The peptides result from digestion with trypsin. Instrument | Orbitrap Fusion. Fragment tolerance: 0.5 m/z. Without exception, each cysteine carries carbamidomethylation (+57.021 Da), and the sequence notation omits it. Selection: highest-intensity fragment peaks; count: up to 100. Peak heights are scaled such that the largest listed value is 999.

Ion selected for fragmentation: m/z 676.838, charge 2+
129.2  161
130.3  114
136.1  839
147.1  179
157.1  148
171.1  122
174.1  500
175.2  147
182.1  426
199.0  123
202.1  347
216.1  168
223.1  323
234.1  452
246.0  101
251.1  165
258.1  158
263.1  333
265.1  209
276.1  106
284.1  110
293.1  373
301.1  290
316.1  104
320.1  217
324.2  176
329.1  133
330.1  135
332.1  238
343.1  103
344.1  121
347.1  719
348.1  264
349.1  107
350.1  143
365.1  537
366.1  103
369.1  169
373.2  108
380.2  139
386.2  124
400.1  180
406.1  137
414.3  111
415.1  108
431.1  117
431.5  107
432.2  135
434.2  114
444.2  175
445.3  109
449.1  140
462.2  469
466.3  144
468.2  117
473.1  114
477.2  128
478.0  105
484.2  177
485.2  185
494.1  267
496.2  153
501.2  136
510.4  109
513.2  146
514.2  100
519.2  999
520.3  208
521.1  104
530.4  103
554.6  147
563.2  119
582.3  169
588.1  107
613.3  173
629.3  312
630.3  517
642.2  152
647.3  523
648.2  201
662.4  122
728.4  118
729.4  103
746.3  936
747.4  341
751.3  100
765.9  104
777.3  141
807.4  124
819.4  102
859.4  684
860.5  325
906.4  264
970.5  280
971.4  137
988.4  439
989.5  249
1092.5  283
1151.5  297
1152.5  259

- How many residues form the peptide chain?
  12 amino acid residues.

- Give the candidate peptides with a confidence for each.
  #1 NSYELVQGDISK | 0.99

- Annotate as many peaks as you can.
  147.1 (y1); 234.1 (y2); 462.2 (y4); 519.2 (y5); 647.3 (y6); 324.2 (y6 2+); 746.3 (y7); 859.4 (y8); 988.4 (y9); 1151.5 (y10); 202.1 (b2); 365.1 (b3); 494.1 (b4); 216.1 (y2-H2O); 329.1 (y3-H2O); 444.2 (y4-H2O); 501.2 (y5-H2O); 728.4 (y7-H2O); 970.5 (y9-H2O); 477.2 (b4-NH3); 174.1 (a2); 347.1 (y3 or b3-H2O); 136.1 (Y immonium); 366.1 (b3 isotope); 520.3 (y5 isotope); 648.2 (y6 isotope); 747.4 (y7 isotope); 860.5 (y8 isotope); 971.4 (y9-H2O isotope); 989.5 (y9 isotope); 1152.5 (y10 isotope)

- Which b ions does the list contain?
  b2, b3 and b4.

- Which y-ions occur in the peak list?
  y1, y2, y4, y5, y6, y7, y8, y9 and y10.